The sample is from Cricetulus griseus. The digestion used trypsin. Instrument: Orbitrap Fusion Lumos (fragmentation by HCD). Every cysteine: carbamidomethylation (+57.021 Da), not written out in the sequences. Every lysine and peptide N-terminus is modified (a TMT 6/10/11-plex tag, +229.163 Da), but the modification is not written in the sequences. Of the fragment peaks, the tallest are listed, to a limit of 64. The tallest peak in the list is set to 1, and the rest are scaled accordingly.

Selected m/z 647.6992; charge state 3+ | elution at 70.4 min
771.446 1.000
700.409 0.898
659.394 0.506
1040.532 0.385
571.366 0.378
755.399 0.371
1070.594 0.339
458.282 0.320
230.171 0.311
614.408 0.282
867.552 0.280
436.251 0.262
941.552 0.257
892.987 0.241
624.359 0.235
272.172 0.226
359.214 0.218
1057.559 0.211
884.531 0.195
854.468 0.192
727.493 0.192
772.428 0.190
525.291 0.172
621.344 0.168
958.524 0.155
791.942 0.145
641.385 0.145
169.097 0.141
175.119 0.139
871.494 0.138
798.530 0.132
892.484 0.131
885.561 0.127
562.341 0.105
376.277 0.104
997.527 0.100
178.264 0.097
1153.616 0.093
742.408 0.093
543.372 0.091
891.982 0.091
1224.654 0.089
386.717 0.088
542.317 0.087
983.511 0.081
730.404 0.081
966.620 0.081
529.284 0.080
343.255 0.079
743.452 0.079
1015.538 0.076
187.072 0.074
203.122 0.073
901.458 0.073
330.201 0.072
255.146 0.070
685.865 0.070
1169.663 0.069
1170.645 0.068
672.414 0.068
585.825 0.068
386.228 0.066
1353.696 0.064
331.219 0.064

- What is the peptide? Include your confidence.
  EVLEALGEVMVNRPR (confident)

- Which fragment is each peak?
  y1 175.119, y2 272.172, y4 542.317, y5 641.385, y6 772.428, y6²⁺ 386.717, y7 871.494, y7²⁺ 436.251, y9 1057.559, y9²⁺ 529.284, y10 1170.645, y10²⁺ 585.825, y11²⁺ 621.344, y12²⁺ 685.865, y13²⁺ 742.408, y14²⁺ 791.942, b1 359.214, b2 458.282, b3 571.366, b4 700.409, b5 771.446, b6 884.531, b7 941.552, b8 1070.594, b9 1169.663, y2-NH3 255.146, y4-NH3 525.291, y5-NH3 624.359, y6-NH3 755.399, y7-NH3 854.468, y8-NH3 983.511, y9-NH3 1040.532, y10-NH3 1153.616, y11-NH3 1224.654, y12-NH3 1353.696, a1 331.219, a3 543.372, a4 672.414, a5 743.452, int GE 187.072, whole tag 230.171
Looks chimeric with: LISALASVPAMPGEK, charge 3, m/z 648.05; its peaks: y1 376.277, y3 562.341, b4 614.408, y4 659.394, b5 727.493, b6 798.530, b7 885.561, y7 958.524